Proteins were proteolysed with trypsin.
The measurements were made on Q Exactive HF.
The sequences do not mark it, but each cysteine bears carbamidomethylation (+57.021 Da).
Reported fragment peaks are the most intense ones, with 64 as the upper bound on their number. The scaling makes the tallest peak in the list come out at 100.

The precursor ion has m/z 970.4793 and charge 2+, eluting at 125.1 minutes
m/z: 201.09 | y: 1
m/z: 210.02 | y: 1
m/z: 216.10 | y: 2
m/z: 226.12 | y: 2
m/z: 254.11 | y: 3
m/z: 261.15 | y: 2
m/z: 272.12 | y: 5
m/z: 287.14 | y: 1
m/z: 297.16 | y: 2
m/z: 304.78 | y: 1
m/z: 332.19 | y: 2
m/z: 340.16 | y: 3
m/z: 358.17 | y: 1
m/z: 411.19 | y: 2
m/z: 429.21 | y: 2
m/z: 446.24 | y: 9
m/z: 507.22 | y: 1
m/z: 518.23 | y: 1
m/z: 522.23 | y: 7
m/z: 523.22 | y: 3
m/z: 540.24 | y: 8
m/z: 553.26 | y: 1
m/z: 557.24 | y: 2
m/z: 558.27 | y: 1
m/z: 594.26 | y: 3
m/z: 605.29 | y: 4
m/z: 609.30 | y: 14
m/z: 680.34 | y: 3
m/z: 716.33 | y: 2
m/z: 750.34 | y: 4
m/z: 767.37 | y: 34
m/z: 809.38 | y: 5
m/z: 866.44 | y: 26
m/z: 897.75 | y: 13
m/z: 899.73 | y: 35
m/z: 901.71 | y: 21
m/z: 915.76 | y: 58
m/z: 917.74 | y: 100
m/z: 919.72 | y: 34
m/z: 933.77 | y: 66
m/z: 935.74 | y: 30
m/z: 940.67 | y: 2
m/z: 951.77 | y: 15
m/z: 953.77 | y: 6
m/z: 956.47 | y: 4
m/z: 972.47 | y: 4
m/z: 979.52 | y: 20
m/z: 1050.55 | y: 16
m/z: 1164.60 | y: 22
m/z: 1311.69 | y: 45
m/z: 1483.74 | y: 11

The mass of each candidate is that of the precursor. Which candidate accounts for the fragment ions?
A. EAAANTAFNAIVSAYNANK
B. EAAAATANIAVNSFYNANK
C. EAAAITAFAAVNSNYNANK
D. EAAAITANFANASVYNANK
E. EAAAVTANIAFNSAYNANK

Option A: EAAANTAFNAIVSAYNANK. In terms of matched b and y ions, the counts are 13 for A, 6 for B, 6 for C, 7 for D and 8 for E.

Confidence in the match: very high
Explained peaks:
ion	m/z
y2	261.15
y3	332.19
y4	446.24
y5	609.30
y6	680.34
y7	767.37
y8	866.44
y9	979.52
y10	1050.55
y11	1164.60
y14	1483.74
b2	201.09
b3	272.12
y4-17	429.21
y7-17	750.34
b3-18	254.11
b6-18	540.24
internal ANT	287.14
internal AANT	358.17